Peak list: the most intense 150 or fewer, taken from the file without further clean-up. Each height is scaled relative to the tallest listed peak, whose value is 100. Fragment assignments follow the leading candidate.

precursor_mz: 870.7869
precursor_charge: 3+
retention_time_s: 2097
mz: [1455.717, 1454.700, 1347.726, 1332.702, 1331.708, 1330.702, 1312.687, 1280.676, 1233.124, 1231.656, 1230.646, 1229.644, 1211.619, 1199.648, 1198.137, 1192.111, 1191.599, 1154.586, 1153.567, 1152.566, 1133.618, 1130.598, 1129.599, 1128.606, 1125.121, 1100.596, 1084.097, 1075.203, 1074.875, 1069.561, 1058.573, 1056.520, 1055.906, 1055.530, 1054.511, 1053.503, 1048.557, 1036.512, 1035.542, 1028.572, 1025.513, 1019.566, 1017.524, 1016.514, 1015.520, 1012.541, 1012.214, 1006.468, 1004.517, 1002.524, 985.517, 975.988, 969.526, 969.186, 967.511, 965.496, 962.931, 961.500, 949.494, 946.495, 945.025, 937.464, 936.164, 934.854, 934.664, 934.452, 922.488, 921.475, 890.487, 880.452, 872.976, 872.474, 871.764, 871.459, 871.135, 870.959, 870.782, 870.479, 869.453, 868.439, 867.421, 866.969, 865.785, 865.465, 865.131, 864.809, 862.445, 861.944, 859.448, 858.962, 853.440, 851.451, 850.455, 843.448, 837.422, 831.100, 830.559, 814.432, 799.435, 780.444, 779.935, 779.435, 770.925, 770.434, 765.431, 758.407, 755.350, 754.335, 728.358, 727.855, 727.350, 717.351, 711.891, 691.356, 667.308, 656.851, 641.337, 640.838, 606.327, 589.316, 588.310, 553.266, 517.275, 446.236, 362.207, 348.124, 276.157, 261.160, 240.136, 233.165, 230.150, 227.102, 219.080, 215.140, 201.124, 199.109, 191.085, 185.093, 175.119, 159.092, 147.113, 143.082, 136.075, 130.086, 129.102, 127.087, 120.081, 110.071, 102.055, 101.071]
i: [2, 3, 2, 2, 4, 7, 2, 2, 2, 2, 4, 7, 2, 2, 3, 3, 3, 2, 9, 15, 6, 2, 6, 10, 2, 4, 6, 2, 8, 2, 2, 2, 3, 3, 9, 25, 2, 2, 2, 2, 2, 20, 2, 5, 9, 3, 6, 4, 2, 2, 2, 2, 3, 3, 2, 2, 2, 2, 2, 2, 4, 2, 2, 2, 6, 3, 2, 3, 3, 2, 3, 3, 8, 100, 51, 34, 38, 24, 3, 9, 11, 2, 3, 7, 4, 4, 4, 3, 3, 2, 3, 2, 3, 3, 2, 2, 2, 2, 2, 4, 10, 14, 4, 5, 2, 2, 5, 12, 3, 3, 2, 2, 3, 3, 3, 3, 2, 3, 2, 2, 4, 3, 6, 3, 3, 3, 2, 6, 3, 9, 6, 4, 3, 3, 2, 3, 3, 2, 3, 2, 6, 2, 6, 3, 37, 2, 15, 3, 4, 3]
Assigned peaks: 147.11 is y1 +K | 276.16 is y2 +E | 553.27 is y5 +GGY | 667.31 is y6 +N | 754.34 is y7 +S | 867.42 is y8 +I | 1053.50 is y9 +W | 1152.57 is y10 +V | 1280.68 is y11 +K | 640.84 is y11++ | 691.36 is y12++ +T | 868.44 is b8 | 1015.52 is b9 +F | 1128.61 is b10 +L | 1229.64 is b11 +T | 1330.70 is b12 +T | 779.44 is b14++ +KV | 872.47 is b15++ +W | 129.10 is y1-H2O | 130.09 is y1-NH3 | 1048.56 is y18-H2O++ | 240.14 is b5-H2O++ | 850.46 is b8-H2O | 606.33 is b11-H2O++ | 1312.69 is b12-H2O | 656.85 is b12-H2O++ | 770.43 is b14-H2O++ | 770.93 is b14-NH3++ | 201.12 is int. IS | 215.14 is int. LT | 230.15 is int. TK | 233.17 is int. LF-CO | 261.16 is int. LF | 362.21 is int. FLT | 102.06 is imm E | 120.08 is imm F | 136.08 is imm Y | 159.09 is imm W | 641.34 is y11++ 13C | 779.94 is b14++ 13C | 780.44 is b14++ 13C2 | 851.45 is b8-H2O 13C | 872.98 is b15++ 13C | 1054.51 is y9 13C | 1153.57 is y10 13C | 1230.65 is b11 13C | 1231.66 is b11 13C2 | 1331.71 is b12 13C | 1332.70 is b12 13C2
Possible sequences:
1. SGVPREELFLTTKVWISNGGYEK | 90%
Modifications: none
Chemical formula: C119H184N30O36
Calculated mass: 2609.3490 Da
Error: -3.9 ppm
Intensity explained: 36%
Source protein: 2,5-didehydrogluconate reductase (Amuc_1800, B2UN07)
Position in protein: 62-84
Species: Akkermansia muciniphila
Residues whose order the peaks leave open: S1-L8, G19-Y21

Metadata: The sample was sourced from Akkermansia muciniphila ATCC BAA-835. Conditions of this sample: strain: MucT (ATCC BAA-835); material: cells; medium: basal medium; treatment: vehicle control; time: 21 h. Peptides were generated by digestion with trypsin. The measurements used Orbitrap Exploris 480 as the mass spectrometer and HCD for fragmentation.